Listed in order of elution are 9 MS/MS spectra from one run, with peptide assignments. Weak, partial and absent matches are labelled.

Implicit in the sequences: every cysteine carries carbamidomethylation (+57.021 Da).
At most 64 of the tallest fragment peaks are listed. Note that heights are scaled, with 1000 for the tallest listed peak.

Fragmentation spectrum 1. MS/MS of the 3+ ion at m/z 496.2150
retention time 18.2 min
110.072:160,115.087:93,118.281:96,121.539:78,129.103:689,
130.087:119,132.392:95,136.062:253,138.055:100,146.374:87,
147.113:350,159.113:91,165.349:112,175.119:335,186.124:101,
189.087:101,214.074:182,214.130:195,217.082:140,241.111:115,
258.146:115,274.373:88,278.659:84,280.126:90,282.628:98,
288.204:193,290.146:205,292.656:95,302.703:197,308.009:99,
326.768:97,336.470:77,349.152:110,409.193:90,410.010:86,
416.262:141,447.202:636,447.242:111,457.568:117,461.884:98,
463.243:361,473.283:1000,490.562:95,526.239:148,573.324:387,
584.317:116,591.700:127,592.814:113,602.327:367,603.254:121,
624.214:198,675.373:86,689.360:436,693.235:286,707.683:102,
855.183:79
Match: RGS(ph)ENSSSEGGALR
Probability: 0.99
Elemental formula: C53H92N21O27P | Cleavages seen: 8 of 13 | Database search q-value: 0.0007 | Organism: Homo sapiens | Order not shown by the fragments: R1-G2, S3-N5, G11-A12
Matched peaks:
y1	175.119
b2	214.130
y2	288.204
y4	416.262
y5	473.283
b5-H3PO4	526.239
y6-H2O	584.317
y6	602.327
b5	624.214
y7	689.360
b6-H2O	693.235

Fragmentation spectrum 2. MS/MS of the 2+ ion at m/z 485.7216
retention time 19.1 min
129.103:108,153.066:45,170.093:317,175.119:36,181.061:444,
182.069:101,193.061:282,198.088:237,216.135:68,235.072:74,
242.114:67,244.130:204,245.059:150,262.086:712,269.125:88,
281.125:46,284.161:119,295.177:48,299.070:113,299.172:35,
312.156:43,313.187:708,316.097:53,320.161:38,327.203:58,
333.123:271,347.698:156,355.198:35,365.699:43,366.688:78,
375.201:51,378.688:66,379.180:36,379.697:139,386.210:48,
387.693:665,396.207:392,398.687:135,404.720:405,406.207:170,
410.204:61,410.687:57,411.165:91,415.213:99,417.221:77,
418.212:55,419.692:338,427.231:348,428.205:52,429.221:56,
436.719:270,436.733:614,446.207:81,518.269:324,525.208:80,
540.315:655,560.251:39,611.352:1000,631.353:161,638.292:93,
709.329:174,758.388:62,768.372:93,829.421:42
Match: TGT(ph)LTQNR
Probability: 0.70
Also possible: T(ph)GTLTQNR (0.20)
Too few site-determining ions to place the modification firmly.
Matched peaks (best match):
y1	175.119
b3-H3PO4	242.114
b4-H3PO4	355.198
y7-H3PO4²⁺	386.210
y3	417.221
precursor-H3PO4²⁺	436.733
y4	518.269
y5	631.353

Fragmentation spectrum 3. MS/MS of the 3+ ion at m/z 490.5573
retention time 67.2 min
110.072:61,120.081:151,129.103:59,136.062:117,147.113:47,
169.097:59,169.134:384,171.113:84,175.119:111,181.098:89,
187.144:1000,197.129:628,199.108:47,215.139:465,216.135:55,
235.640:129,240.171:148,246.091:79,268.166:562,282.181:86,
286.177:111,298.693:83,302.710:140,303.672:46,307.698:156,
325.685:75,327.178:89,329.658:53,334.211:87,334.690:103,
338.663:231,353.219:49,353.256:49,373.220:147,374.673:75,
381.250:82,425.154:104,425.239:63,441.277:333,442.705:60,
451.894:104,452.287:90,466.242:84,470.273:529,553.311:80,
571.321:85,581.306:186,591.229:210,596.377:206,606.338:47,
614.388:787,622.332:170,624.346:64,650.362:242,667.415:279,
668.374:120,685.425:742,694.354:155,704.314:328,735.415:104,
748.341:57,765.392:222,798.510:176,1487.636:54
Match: SRT(ph)PS(ph)LPTPPTR
Probability: 0.30
Also possible: S(ph)RTPS(ph)LPTPPTR (0.25); SRT(ph)PSLPT(ph)PPTR (0.20); S(ph)RTPSLPT(ph)PPTR (0.20)
Too few site-determining ions to place the modification firmly.
Organism: Homo sapiens
Matched peaks (best match):
y1	175.119
y4²⁺	235.640
y6-H2O²⁺	325.685
b3-H3PO4	327.178
y6²⁺	334.690
y3	373.220
b3	425.154
y4	470.273
y5-H2O	553.311
y5	571.321
b5-H3PO4	591.229
y6-H2O	650.362
y6	668.374
b6-H3PO4	704.314

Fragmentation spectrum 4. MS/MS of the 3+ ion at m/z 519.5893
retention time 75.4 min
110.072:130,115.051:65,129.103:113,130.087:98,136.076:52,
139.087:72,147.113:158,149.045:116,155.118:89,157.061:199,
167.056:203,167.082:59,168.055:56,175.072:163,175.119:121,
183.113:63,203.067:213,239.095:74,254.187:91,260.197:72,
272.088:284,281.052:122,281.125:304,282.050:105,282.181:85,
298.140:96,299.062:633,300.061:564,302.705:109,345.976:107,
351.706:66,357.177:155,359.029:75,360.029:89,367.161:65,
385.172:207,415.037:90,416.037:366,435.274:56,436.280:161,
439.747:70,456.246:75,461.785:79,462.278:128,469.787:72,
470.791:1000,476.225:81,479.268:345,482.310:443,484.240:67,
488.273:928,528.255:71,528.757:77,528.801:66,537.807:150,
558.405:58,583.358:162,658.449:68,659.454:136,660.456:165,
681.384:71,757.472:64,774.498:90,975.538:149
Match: SDS(ph)LVPGTHTPPIR
Probability: 0.95
Also possible: S(ph)DSLVPGTHTPPIR (0.05)
Too few site-determining ions to place the modification firmly.
Elemental formula: C64H106N19O24P | Cleavages seen: 7 of 13 | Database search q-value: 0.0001 | Organism: Homo sapiens | Order not shown by the fragments: S1-D2, S3-L4, G7-H9, P11-I13
Matched peaks (best match):
imm. H	110.072
a2	175.072
y1	175.119
b2	203.067
b3-H3PO4	272.088
y6-H2O²⁺	351.706
b4-H3PO4	385.172
y8²⁺	439.747
y9-H2O²⁺	479.268
y4	482.310
b5-H3PO4	484.240
y9²⁺	488.273
y10-H2O²⁺	528.801
y10²⁺	537.807
y5	583.358
y9	975.538

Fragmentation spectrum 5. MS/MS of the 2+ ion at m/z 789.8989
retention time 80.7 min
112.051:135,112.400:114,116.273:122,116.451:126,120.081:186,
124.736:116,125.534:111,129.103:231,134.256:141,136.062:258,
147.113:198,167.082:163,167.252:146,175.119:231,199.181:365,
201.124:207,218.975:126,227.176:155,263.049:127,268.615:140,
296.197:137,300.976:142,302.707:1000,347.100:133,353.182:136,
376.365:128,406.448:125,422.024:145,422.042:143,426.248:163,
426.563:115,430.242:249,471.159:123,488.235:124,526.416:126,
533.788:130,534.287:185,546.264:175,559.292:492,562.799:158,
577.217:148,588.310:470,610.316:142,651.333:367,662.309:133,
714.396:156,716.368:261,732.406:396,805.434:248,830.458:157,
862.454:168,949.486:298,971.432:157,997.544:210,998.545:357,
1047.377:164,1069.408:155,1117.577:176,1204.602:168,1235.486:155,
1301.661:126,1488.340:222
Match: LLSTS(ph)PALQGTPASR
Probability: 0.90
Also possible: LLS(ph)TSPALQGTPASR (0.10)
Too few site-determining ions to place the modification firmly.
Elemental formula: C64H112N19O25P | Cleavages seen: 6 of 14 | Organism: Homo sapiens | Order not shown by the fragments: S3-S5, P6-L8, G10-T11, P12-S14
Matched peaks (best match):
y1	175.119
a2	199.181
b2	227.176
b3-H2O	296.197
y4	430.242
y11-H3PO4²⁺	533.788
y6	588.310
y7	716.368
y10	997.544

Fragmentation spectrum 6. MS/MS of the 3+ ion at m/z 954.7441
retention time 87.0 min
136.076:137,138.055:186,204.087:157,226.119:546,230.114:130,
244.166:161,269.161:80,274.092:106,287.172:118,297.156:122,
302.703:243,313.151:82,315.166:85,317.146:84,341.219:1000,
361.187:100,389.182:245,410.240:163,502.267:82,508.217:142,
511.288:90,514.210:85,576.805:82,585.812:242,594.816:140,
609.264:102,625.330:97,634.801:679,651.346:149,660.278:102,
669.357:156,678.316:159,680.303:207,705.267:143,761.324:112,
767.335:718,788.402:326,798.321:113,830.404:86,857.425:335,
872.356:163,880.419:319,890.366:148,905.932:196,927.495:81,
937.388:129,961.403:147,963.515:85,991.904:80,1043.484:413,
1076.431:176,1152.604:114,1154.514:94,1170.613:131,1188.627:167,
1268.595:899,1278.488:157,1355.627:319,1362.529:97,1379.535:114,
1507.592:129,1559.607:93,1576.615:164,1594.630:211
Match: GGSLGCQTEADSDTQSPQYLSATS(ph)PPK
Probability: 0.99
Elemental formula: C114H181N32O50PS | Cleavages seen: 18 of 26 | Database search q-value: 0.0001 | Organism: Homo sapiens | Order not shown by the fragments: G1-L4, G5-Q7, S12-D13, P17-Q18, P26-K27
Matched peaks:
imm. Y	136.076
internal PQ	226.119
internal QT	230.114
y2	244.166
a4	287.172
b4-H2O	297.156
internal QSP	313.151
b4	315.166
internal TQS	317.146
y3	341.219
internal PQY	389.182
y4-H3PO4	410.240
internal PQYL	502.267
y4	508.217
y5-H3PO4	511.288
b6-H2O	514.210
y11-H3PO4²⁺	585.812
y5	609.264
y11²⁺	634.801
b7	660.278
y7-H3PO4	669.357
y12²⁺	678.316
y6	680.303
b8	761.324
y7	767.335
b9-H2O	872.356
y8	880.419
b9	890.366
b10	961.403
y9	1043.484
b11	1076.431
y10-NH3	1154.514
y11-H3PO4	1170.613
y11	1268.595
b13	1278.488
y12	1355.627
b14	1379.535
b15	1507.592
b16-H2O	1576.615
b16	1594.630

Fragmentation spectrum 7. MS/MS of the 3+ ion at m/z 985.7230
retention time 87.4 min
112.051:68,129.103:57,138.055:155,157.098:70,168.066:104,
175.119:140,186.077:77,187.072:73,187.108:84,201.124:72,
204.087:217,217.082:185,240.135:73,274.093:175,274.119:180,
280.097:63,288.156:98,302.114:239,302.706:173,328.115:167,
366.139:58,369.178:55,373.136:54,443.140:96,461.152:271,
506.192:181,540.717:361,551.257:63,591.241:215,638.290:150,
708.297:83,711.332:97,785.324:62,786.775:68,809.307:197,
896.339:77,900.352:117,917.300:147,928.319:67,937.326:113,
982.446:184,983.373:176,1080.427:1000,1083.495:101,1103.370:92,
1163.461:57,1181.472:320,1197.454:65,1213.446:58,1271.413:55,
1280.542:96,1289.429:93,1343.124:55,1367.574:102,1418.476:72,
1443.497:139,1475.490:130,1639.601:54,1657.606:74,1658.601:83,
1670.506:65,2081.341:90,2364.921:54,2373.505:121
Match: DTEDPDDEGEGEEGLSVTPSSPEGDS(ph)PK
Probability: 0.99
Elemental formula: C115H176N29O60P | Cleavages seen: 14 of 27 | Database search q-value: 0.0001 | Organism: Homo sapiens | Order not shown by the fragments: D1-T2, E3-D4, P5-E8, G9-E10, G11-E12, P22-K28
Matched peaks:
y1-H2O	129.103
y3-H3PO4²⁺	157.098
internal EG	187.072
internal SV	187.108
internal LS	201.124
b2	217.082
internal SVT	288.156
b3-H2O	328.115
internal PSSP	369.178
internal EGEG	373.136
b4-H2O	443.140
b4	461.152
y10²⁺	540.717
y11²⁺	591.241
y7-H3PO4	711.332
y7	809.307
y8	896.339
b8	917.300
y10-H3PO4	982.446
y9	983.373
y10	1080.427
y11-H3PO4	1083.495
b10	1103.370
y11-H2O	1163.461
y11	1181.472
b12-H2O	1271.413
y12	1280.542
b12	1289.429
y13	1367.574
b13	1418.476
b14	1475.490
b16-H2O	1657.606
b16-H2O iso1	1658.601

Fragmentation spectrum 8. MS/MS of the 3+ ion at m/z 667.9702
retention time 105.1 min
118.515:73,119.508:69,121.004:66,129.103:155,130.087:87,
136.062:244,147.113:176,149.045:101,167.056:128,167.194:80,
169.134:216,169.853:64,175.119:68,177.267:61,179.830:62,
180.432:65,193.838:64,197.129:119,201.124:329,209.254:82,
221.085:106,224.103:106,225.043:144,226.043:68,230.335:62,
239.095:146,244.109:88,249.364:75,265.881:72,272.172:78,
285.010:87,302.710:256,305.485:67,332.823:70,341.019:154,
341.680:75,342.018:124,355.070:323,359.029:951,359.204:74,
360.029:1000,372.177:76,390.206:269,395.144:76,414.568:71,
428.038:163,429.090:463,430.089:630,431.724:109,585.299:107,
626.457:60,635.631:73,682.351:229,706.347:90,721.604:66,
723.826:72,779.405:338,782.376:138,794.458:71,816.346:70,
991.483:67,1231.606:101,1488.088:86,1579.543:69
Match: GSPVSEIGWET(ph)PPPESPR
Probability: 0.98
Elemental formula: C85H129N22O32P | Cleavages seen: 6 of 17 | Organism: Homo sapiens | Order not shown by the fragments: G1-T11, P14-E15
Matched peaks:
y1	175.119
b3-H2O	224.103
y2	272.172
y6²⁺	341.680
y3	359.204
y7²⁺	390.206
y8-H3PO4²⁺	431.724
y5	585.299
y6	682.351
y7	779.405
y14-H3PO4²⁺	782.376
y9-H3PO4	991.483

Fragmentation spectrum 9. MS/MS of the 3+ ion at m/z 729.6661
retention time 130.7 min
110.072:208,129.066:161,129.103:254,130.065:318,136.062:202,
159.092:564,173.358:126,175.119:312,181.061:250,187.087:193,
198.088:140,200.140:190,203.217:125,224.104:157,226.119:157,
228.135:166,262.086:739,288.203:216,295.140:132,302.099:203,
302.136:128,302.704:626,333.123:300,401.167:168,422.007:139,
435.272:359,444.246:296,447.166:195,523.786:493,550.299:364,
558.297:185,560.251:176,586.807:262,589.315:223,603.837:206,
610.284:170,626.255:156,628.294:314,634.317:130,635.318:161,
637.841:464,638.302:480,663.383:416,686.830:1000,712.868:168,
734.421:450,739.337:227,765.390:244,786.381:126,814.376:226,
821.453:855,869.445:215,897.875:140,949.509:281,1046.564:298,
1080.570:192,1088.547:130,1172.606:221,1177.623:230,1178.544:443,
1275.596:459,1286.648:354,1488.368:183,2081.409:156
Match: NM(ox)ANLSGVNGS(ph)PQSALDFIR
Probability: 0.99
Elemental formula: C88H144N27O34PS | Cleavages seen: 13 of 19 | Organism: Homo sapiens | Order not shown by the fragments: N1-M2, S6-S11
Matched peaks:
y1	175.119
b2-CH4SO	198.088
b2	262.086
y2	288.203
b3	333.123
y3	435.272
b4	447.166
y9²⁺	523.786
y4	550.299
y10-H3PO4²⁺	558.297
b5	560.251
y11-H3PO4²⁺	586.807
y5	663.383
y6	734.421
y15-H3PO4²⁺	765.390
y15²⁺	814.376
y7	821.453
y8	949.509
y9	1046.564
y11-H3PO4	1172.606
y12-H3PO4	1286.648

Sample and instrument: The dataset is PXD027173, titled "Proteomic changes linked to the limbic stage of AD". Derived from Homo sapiens. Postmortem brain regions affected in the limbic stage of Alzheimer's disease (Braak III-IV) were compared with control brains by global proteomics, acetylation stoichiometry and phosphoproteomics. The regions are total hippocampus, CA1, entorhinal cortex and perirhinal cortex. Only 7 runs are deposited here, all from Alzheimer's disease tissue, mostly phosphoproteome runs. Sample details: material: brain tissue, hippocampal formation; clinical group: Alzheimer's disease (Braak stage III-IV); extract: Fe(III)-IMAC phosphopeptide enrichment. Cleaved with trypsin. The fragmentation method was HCD, and the measurements were made on Q Exactive HF.